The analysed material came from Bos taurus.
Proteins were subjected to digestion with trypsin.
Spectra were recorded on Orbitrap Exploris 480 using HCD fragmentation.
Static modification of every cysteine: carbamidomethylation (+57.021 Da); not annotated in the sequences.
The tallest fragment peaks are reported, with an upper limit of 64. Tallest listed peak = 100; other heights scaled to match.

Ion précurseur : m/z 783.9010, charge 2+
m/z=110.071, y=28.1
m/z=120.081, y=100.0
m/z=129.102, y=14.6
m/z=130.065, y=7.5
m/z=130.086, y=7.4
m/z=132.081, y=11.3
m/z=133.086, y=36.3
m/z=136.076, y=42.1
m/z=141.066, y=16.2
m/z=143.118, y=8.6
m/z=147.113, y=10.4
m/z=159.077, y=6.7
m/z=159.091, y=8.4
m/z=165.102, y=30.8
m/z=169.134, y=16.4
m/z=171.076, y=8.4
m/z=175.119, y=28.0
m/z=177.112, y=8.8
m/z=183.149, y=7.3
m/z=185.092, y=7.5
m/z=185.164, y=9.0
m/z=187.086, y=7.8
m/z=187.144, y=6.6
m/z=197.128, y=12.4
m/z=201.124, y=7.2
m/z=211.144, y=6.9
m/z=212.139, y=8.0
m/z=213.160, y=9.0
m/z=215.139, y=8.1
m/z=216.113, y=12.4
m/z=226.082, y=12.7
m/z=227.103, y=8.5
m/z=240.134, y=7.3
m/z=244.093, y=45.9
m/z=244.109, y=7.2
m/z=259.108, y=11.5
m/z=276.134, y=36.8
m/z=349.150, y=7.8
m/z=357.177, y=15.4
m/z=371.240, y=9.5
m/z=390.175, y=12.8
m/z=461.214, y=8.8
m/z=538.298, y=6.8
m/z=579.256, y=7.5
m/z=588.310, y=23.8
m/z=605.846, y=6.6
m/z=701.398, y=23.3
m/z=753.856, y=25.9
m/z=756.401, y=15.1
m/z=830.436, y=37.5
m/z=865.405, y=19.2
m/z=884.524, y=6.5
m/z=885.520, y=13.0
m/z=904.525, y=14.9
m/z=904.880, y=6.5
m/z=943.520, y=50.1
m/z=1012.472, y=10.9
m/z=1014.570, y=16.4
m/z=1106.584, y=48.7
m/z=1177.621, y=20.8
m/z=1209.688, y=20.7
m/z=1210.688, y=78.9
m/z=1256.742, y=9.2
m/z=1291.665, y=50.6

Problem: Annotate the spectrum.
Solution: y_1 +R (175.119), y_6 (588.310), y_7 +L (701.398), y_8 +E (830.436), y_9 +L (943.520), y_10 +Y (1106.584), y_11 +A (1177.621), y_12 +N (1291.665), b_2 +FQ (276.134), b_3 +N (390.175), b_4 +A (461.214), b_2-NH3 (259.108), int NAY (349.150), int ELGG (357.177), imm. F (120.081), imm. Y (136.076)

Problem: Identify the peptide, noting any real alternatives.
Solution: FQNAYLELGGLGER
Assignment confidence: very high